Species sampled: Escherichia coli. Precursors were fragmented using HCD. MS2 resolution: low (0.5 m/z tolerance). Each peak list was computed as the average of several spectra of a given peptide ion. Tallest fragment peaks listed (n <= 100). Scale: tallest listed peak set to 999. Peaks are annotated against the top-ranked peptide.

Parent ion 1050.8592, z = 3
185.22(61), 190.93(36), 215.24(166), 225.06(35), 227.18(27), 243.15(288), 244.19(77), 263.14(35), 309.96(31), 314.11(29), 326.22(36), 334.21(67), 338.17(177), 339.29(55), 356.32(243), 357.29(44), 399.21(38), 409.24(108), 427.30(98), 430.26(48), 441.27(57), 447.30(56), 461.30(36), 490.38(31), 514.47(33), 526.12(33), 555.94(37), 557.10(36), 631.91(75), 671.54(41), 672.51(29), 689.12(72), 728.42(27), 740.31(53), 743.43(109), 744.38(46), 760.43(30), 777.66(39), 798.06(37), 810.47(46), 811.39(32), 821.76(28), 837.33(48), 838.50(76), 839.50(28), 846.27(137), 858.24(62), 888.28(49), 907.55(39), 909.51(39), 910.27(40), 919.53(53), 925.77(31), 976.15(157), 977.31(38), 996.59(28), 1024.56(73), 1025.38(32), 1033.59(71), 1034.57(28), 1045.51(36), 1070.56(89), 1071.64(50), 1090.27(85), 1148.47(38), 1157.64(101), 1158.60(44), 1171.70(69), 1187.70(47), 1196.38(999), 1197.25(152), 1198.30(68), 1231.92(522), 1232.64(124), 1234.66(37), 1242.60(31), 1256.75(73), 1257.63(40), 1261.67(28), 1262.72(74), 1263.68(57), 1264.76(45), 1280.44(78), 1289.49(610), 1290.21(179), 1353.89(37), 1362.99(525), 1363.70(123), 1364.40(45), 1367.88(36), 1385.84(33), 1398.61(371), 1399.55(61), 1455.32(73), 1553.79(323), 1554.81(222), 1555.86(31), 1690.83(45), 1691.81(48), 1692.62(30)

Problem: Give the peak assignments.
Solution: 1196.38 (y22^2), 1289.49 (y24^2), 1362.99 (y25^2), 1231.92 (y23^2), 1398.61 (y26^2), 1553.79 (y15), 243.15 (b2), 356.32 (b3), 1554.81 (y15 13C), 338.17 (b3-18), 215.24 (a2), 976.15 (y18^2), 846.27 (y16^2), 743.43 (y7), 409.24 (b4-18), 427.30 (b4), 1090.27 (y20^2), 1033.59 (y19^2), 1171.70 (y11), 919.53 (y17^2), 1691.81 (y16 13C), 430.26 (y4), 744.38 (y7 13C), 1690.83 (y16), 357.29 (b3 13C), 1385.84 (y13), 760.43 (b7)

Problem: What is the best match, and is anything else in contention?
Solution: ELLAFDAPDLDLFHPADVSPDEAIELAAR - secure

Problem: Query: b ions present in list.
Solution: b2, b3, b4 and b7.

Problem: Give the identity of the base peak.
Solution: Assignment for m/z 1196.38: y22^2, i.e. the last 22 residues (PDLDLFHPADVSPDEAIELAAR), charge 2+.

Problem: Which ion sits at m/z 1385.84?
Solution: The m/z 1385.84 peak is y13, meaning the last 13 residues (DVSPDEAIELAAR), charge 1+.